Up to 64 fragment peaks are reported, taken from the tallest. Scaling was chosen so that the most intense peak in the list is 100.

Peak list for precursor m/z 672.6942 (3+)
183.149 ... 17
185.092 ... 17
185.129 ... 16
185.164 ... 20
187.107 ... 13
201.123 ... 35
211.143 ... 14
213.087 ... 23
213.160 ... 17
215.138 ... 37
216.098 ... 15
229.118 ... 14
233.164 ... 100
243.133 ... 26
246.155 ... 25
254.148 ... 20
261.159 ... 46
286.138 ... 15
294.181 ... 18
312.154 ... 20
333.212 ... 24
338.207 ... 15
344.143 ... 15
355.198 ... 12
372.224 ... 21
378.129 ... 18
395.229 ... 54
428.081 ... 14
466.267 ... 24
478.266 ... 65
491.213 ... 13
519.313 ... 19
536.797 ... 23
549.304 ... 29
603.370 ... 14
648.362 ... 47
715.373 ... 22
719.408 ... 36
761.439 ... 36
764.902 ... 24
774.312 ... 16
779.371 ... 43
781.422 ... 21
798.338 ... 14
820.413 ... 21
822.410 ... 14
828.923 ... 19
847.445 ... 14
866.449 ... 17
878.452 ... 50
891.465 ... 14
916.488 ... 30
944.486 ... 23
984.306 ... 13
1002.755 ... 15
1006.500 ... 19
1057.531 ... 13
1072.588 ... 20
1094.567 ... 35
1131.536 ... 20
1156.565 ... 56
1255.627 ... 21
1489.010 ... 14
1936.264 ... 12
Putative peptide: unknown

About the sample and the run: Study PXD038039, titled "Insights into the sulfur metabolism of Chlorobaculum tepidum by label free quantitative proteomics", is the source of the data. The sample comes from Chlorobaculum tepidum TLS. The sample: material: whole cell lysate; time: 20 hours post incubation. Protease used: trypsin. Precursors were fragmented using HCD.